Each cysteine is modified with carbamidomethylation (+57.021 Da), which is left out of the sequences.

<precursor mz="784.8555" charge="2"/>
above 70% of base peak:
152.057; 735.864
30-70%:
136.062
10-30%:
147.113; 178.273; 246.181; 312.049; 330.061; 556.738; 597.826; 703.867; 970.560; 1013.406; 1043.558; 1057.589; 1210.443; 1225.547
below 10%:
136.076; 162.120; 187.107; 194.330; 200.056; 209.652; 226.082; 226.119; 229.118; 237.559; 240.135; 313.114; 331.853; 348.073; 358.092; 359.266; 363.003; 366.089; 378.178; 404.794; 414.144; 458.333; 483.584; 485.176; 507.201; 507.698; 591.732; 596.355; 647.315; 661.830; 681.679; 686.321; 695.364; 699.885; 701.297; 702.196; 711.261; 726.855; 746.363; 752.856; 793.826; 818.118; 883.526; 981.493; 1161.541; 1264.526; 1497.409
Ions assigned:
- y_1, 147.113
- y_2, 246.181
- y_3, 359.266
- b_3, 414.144
- y_4, 458.333
- b_9-H3PO4++, 507.201
- b_9-H3PO4++ isotope, 507.698
- b_10-H3PO4++, 556.738
- y_11-H3PO4++, 597.826
- b_6, 701.297
- precursor-H3PO4++, 735.864
- precursor-CH4SO++, 752.856
- y_8-H3PO4, 883.526
- y_9-H3PO4, 970.560
- y_8, 981.493
- b_9-H3PO4, 1013.406
- y_10-H3PO4, 1057.589
- b_10, 1210.443
- b_11-H3PO4, 1225.547
Top hit: M[Oxidation]EHSSLS[Phospho]QDVLVK
Estimated probability: 95%
Runners-up: none in contention
Formula: C62H106N17O26PS | Calculated mass: 1567.6953 Da | Precursor mass error: +0.7 ppm | Precursor neutral mass: 1567.696 Da | Residues whose order the peaks leave open: M1-H3, S7-D9

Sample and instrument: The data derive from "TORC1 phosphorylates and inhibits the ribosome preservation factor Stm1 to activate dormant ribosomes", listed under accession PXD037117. Species in the dataset: Saccharomyces cerevisiae and Homo sapiens. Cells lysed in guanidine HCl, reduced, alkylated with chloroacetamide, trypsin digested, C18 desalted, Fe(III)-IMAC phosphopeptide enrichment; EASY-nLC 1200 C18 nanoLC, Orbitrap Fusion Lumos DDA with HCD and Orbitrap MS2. Recorded for this sample: extract: phosphopeptides (Fe(III)-IMAC enrichment). Recorded on Orbitrap Fusion Lumos.